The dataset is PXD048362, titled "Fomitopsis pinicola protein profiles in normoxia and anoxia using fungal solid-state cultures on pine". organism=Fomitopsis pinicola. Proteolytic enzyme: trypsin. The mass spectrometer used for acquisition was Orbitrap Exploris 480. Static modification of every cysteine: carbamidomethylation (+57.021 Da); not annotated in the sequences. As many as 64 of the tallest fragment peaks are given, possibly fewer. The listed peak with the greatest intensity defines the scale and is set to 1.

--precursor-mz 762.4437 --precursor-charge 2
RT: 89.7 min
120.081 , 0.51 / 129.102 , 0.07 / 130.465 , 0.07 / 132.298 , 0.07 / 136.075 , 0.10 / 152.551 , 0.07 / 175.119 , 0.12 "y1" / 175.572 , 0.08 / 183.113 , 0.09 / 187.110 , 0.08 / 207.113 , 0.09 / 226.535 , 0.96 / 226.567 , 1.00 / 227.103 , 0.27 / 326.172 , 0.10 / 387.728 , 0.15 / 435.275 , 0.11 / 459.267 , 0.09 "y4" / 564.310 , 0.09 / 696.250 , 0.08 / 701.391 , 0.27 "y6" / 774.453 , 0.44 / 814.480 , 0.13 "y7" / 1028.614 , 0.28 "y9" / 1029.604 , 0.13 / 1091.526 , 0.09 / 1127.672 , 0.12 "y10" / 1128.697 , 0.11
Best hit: VAPEVTLLLENVAR
ID confidence: 0.90
Not ruled out: -
Theoretical neutral mass: 1522.8719 Da | Error: +0.6 ppm | Cleavages seen: 6 of 13 | Measured neutral mass: 1522.873 Da